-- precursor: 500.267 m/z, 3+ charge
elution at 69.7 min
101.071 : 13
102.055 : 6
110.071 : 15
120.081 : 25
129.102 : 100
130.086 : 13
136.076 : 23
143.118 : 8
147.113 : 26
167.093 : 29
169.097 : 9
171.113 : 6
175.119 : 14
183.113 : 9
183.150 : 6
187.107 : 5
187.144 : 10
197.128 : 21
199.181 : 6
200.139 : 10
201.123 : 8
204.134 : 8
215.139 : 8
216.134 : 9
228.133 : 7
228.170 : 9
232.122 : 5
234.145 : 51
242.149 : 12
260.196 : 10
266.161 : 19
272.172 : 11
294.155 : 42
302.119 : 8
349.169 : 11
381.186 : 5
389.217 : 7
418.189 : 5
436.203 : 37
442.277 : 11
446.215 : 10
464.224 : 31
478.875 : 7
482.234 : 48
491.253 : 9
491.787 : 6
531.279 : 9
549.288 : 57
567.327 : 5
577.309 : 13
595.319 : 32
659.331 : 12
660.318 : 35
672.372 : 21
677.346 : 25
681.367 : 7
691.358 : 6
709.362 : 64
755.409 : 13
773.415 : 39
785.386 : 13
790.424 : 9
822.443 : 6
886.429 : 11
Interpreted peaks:
* 147.113 = y1 +K
* 234.145 = y2 +S
* 349.169 = y3 +D
* 436.203 = y4 +S
* 549.288 = y5 +L
* 677.346 = y6 +Q
* 790.424 = y7 +I
* 294.155 = b2 +H(+57.02)V
* 381.186 = b3 +S
* 482.234 = b4 +T
* 595.319 = b5 +L
* 709.362 = b6 +N
* 822.443 = b7 +I
* 129.102 = y1-H2O
* 130.086 = y1-NH3
* 216.134 = y2-H2O
* 418.189 = y4-H2O
* 531.279 = y5-H2O
* 659.331 = y6-H2O
* 660.318 = y6-NH3
* 464.224 = b4-H2O
* 577.309 = b5-H2O
* 167.093 = a1
* 266.161 = a2
* 567.327 = a5
* 681.367 = a6
* 169.097 = int. VS-H2O
* 183.113 = int. LS-H2O
* 187.107 = int. VS
* 187.144 = int. TL-CO
* 197.128 = int. TL-H2O
* 200.139 = int. LN-CO
* 201.123 = int. LS
* 215.139 = int. TL
* 228.133 = int. LN
* 242.149 = int. IQ
* 101.071 = Imm-Q
* 110.071 = Imm-H
Peptide call: H(+57.02)VSTLNIQLSDSK
Estimated probability: 50%
Could also be: (+57.02)-HVSTLNIQLSDSK 25%
Localization is not certain.

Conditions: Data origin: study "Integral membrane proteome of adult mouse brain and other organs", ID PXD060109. Sample organism: Mus musculus. Recorded for this sample: genotype: wild type; material: bladder; extract: integral membrane fraction (carbonate-extracted); time: adult. Enzymatic digestion was performed using trypsin.